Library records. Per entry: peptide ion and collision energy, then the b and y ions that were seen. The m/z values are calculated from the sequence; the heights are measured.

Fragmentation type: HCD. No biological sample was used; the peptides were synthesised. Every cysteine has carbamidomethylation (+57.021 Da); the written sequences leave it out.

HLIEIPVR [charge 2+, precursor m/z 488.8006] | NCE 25
[175.119,7] [y1]
[251.150,97] [b2]
[352.211,1] [b6^2]
[363.729,1] [y6^2]
[364.234,12] [b3]
[371.240,8] [y3]
[420.271,1] [y7^2]
[484.324,17] [y4]
[493.277,8] [b4]
[606.361,5] [b5]
[613.367,26] [y5]
[703.414,1] [b6]
[726.451,100] [y6]
[802.482,2] [b7]
[839.535,30] [y7]

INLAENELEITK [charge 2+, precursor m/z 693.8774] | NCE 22
[147.113,8] [y1]
[228.134,92] [b2]
[248.160,20] [y2]
[341.218,46] [b3]
[361.245,12] [y3]
[412.255,18] [b4]
[488.253,1] [y8^2]
[490.287,13] [y4]
[541.298,8] [b5]
[580.314,23] [y10^2]
[603.371,10] [y5]
[637.335,21] [y11^2]
[655.341,2] [b6]
[732.414,6] [y6]
[784.384,5] [b7]
[846.457,35] [y7]
[897.468,3] [b8]
[975.499,71] [y8]
[1026.510,6] [b9]
[1046.536,100] [y9]
[1139.594,6] [b10]
[1159.620,80] [y10]
[1240.642,3] [b11]
[1273.663,15] [y11]

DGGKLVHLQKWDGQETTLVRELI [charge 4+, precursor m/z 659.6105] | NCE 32
[132.102,32] [y1]
[173.056,10] [b2]
[230.077,3] [b3]
[245.186,6] [y2]
[354.195,30] [b7^2]
[358.172,9] [b4]
[371.745,5] [y6^2]
[410.737,9] [b8^2]
[421.572,1] [b11^3]
[422.269,2] [y7^2]
[459.914,3] [b12^3]
[471.256,14] [b5]
[472.792,2] [y8^2]
[474.767,12] [b9^2]
[478.921,5] [b13^3]
[521.607,10] [b14^3]
[530.330,31] [y4]
[538.814,8] [b10^2]
[563.305,2] [y14^3]
[564.622,20] [b15^3]
[570.325,26] [b6]
[598.304,16] [b16^3]
[629.398,100] [y5]
[631.854,11] [b11^2]
[631.987,3] [b17^3]
[687.367,4] [y12^2]
[689.367,20] [b12^2]
[689.372,20] [y17^3]
[707.383,22] [b7]
[717.878,9] [b13^2]
[742.482,73] [y6]
[754.738,4] [b20^3]
[781.907,14] [b14^2]
[797.752,16] [b21^3]
[820.468,11] [b8]
[835.447,5] [b22^3]
[843.530,73] [y7]
[846.429,14] [b15^2]
[896.952,5] [b16^2]
[944.578,38] [y8]
[947.476,4] [b17^2]
[948.526,8] [b9]
[1004.018,2] [b18^2]
[1073.620,10] [y9]

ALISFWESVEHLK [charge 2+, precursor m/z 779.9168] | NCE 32
[147.113,18] [y1]
[185.128,89] [b2]
[260.197,9] [y2]
[298.213,18] [b3]
[385.245,19] [b4]
[397.256,30] [y3]
[526.298,27] [y4]
[587.798,13] [y9^2]
[625.367,10] [y5]
[631.314,16] [y10^2]
[687.856,13] [y11^2]
[712.399,50] [y6]
[744.398,6] [y12^2]
[841.441,58] [y7]
[1027.521,79] [y8]
[1174.589,43] [y9]
[1261.621,100] [y10]
[1374.705,23] [y11]

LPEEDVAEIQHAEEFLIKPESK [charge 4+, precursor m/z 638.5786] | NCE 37
[147.113,10] [y1]
[211.144,14] [b2]
[230.624,1] [y4^2]
[234.145,43] [y2]
[294.671,2] [y5^2]
[340.187,4] [b3]
[351.213,3] [y6^2]
[363.187,4] [y3]
[407.755,3] [y7^2]
[460.240,100] [y4]
[469.229,3] [b4]
[476.589,4] [y12^3]
[481.289,5] [y8^2]
[545.811,2] [y9^2]
[556.970,1] [y14^3]
[584.256,5] [b5]
[588.335,35] [y5]
[623.663,2] [y16^3]
[631.307,2] [b11^2]
[645.851,5] [y11^2]
[666.825,1] [b12^2]
[683.325,4] [b6]
[701.419,19] [y6]
[714.380,19] [y12^2]
[731.346,4] [b13^2]
[754.362,3] [b7]
[795.868,7] [b14^2]
[814.503,7] [y7]
[834.951,4] [y14^2]
[869.402,2] [b15^2]
[883.404,7] [b8]
[899.473,6] [y15^2]
[934.991,10] [y16^2]
[961.572,5] [y8]
[1090.614,4] [y9]
[1219.657,4] [y10]
[1290.694,6] [y11]
[1427.753,2] [y12]

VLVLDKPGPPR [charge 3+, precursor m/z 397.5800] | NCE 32
[175.119,14] [y1]
[213.160,22] [b2]
[262.153,5] [y5^2]
[272.172,1] [y2]
[326.200,7] [y6^2]
[369.224,4] [y3]
[383.714,3] [y7^2]
[426.246,11] [y4]
[440.256,10] [y8^2]
[489.790,10] [y9^2]
[523.299,100] [y5]
[546.332,3] [y10^2]
[651.394,14] [y6]
[766.421,18] [y7]
[879.505,7] [y8]